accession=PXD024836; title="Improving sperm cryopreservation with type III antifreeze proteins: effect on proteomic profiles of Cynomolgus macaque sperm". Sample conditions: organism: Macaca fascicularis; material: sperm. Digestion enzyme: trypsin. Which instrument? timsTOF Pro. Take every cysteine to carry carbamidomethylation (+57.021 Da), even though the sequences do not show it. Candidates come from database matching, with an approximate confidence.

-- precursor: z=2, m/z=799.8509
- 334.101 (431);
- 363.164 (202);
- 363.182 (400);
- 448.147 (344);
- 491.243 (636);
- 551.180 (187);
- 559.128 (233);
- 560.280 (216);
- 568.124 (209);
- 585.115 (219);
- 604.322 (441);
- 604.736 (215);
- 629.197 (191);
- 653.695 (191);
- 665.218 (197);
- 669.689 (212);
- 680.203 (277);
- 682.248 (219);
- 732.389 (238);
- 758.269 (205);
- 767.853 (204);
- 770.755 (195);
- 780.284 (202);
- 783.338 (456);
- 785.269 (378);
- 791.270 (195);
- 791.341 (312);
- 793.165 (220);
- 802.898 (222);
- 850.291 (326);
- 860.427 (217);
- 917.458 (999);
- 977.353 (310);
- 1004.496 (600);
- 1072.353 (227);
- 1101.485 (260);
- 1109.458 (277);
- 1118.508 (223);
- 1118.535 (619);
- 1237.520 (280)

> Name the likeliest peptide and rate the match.
SMDFNSGQQIQSEK [99%]

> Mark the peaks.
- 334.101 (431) b3;
- 363.164 (202) ?;
- 363.182 (400) y3;
- 448.147 (344) ?;
- 491.243 (636) y4;
- 551.180 (187) ?;
- 559.128 (233) ?;
- 560.280 (216) ?;
- 568.124 (209) ?;
- 585.115 (219) ?;
- 604.322 (441) y5;
- 604.736 (215) ?;
- 629.197 (191) ?;
- 653.695 (191) ?;
- 665.218 (197) b6-NH3;
- 669.689 (212) ?;
- 680.203 (277) ?;
- 682.248 (219) b6;
- 732.389 (238) y6;
- 758.269 (205) ?;
- 767.853 (204) ?;
- 770.755 (195) ?;
- 780.284 (202) ?;
- 783.338 (456) ?;
- 785.269 (378) ?;
- 791.270 (195) ?;
- 791.341 (312) prec-NH3^2;
- 793.165 (220) ?;
- 802.898 (222) ?;
- 850.291 (326) b8-NH3;
- 860.427 (217) y7;
- 917.458 (999) y8;
- 977.353 (310) b9-H2O;
- 1004.496 (600) y9;
- 1072.353 (227) ?;
- 1101.485 (260) ?;
- 1109.458 (277) ?;
- 1118.508 (223) ?;
- 1118.535 (619) y10;
- 1237.520 (280) ?

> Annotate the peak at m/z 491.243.
You are looking at y4 at m/z 491.243, which corresponds to the last 4 residues (QSEK), charge 1+.

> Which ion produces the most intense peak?
It is y8 at m/z 917.458: the last 8 residues (GQQIQSEK), charge 1+.

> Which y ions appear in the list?
y3, y4, y5, y6, y7, y8, y9 and y10.

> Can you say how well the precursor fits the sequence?
Against the calculated m/z of 799.8594, the error is -10.6 ppm.